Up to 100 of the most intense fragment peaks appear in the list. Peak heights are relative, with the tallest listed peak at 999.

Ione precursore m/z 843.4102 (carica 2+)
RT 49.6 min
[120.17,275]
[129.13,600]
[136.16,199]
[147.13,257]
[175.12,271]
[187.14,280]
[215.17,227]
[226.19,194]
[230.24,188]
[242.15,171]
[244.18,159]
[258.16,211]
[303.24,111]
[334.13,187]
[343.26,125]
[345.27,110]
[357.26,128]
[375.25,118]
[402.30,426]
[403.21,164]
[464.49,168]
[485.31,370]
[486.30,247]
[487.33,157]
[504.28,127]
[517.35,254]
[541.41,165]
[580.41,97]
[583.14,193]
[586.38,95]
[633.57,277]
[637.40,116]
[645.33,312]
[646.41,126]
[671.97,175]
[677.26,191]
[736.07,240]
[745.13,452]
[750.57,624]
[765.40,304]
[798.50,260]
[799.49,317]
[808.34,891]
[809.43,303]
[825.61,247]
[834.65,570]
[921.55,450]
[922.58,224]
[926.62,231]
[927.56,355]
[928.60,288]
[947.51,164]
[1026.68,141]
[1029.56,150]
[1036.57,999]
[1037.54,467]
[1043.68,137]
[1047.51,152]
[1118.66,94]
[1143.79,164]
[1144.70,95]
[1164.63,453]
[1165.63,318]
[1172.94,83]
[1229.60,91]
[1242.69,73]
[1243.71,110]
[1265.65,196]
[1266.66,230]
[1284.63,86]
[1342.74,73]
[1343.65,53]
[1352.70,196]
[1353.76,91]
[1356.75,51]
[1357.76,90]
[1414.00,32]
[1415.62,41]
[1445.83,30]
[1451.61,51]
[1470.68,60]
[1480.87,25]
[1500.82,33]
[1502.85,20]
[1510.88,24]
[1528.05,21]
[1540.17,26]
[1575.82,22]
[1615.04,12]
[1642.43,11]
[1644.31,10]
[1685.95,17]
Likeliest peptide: ADFSTKDIYQDLNR
Match probability: 99%
Elemental formula: C73H112N20O26
Precursor mass error: +0.1 ppm
Intensity explained: 51%
Protein's organism: Homo sapiens
Neutral mass: 1684.806 Da
Residues whose order the peaks leave open: A1-D2, L12-N13
Assigned peaks: 175.12 is y1 +R, 402.30 is y3 +LN, 517.35 is y4 +D, 645.33 is y5 +Q, 808.34 is y6 +Y, 921.55 is y7 +I, 1036.57 is y8 +D, 1164.63 is y9 +K, 583.14 is y9++, 1265.65 is y10 +T, 633.57 is y10++, 1352.70 is y11 +S, 750.57 is y12++ +F, 187.14 is b2 +AD, 334.13 is b3 +F, 765.40 is b7, 1284.63 is b11, 504.28 is b5-H2O, 1266.66 is b11-H2O, 834.65 is prec-H2O++, 120.17 is imm F, 136.16 is imm Y, 646.41 is y5 13C, 809.43 is y6 13C, 922.58 is y7 13C, 1037.54 is y8 13C, 1165.63 is y9 13C, 1353.76 is y11 13C

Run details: The analysed material came from Homo sapiens. The proteins underwent trypsin digestion. Mass spectrometer Orbitrap Fusion, fragmentation HCD. Fragments were measured at unit resolution, so match them within 0.5 m/z.